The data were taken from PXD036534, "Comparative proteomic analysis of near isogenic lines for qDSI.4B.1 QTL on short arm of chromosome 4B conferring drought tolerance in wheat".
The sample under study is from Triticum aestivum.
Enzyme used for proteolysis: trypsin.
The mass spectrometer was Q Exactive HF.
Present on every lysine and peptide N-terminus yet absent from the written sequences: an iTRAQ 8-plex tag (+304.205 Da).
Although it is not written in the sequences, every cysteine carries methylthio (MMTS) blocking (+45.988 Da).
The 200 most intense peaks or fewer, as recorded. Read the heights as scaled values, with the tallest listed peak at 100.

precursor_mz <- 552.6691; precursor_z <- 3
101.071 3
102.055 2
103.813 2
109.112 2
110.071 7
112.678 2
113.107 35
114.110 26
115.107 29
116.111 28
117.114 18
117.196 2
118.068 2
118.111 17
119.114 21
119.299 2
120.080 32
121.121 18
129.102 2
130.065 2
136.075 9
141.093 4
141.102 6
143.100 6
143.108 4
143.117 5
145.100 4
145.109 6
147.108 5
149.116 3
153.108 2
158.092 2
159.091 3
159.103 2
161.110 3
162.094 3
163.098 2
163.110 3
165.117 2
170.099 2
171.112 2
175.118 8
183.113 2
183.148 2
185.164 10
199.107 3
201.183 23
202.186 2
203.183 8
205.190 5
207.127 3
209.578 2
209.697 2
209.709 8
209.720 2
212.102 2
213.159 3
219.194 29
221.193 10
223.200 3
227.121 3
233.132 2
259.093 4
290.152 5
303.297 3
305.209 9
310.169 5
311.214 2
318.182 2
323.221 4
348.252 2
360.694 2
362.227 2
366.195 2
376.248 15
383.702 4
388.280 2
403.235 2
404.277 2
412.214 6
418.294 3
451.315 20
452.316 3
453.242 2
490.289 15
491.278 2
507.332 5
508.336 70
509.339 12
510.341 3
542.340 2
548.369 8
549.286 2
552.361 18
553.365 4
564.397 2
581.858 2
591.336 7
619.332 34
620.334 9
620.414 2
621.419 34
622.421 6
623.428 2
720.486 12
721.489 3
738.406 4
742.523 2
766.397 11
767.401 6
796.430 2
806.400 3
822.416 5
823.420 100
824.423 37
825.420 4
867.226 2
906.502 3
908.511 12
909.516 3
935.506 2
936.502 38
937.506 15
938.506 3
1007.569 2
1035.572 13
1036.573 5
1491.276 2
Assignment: ANEFGIVLGK (prob. 0.99)
Molecular formula: C62[13C]14H126N18[15N]2O20; Matched intensity: 67%; Bonds covered: 9 of 9; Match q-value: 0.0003
Ions assigned:
102.055 → Imm-E
113.107 → reporter ion
114.110 → reporter ion
115.107 → reporter ion
116.111 → reporter ion
117.114 → reporter ion
118.111 → reporter ion
119.114 → reporter ion
121.121 → reporter ion
143.117 → internal GI-CO
171.112 → internal GI
185.164 → internal IV-CO
213.159 → internal IV
305.209 → whole tag
311.214 → y3++
318.182 → internal FGI
348.252 → a1
376.248 → b1
451.315 → y1
452.316 → y1 iso1
490.289 → b2
508.336 → y2
509.339 → y2 iso1
510.341 → y2 iso2
591.336 → a3
619.332 → b3
620.334 → b3 iso1
621.419 → y3
622.421 → y3 iso1
623.428 → y3 iso2
720.486 → y4
721.489 → y4 iso1
738.406 → a4
766.397 → b4
767.401 → b4 iso1
806.400 → b5-NH3
823.420 → b5
824.423 → b5 iso1
825.420 → b5 iso2
908.511 → a6
909.516 → a6 iso1
936.502 → b6
937.506 → b6 iso1
938.506 → b6 iso2
1007.569 → a7
1035.572 → b7
1036.573 → b7 iso1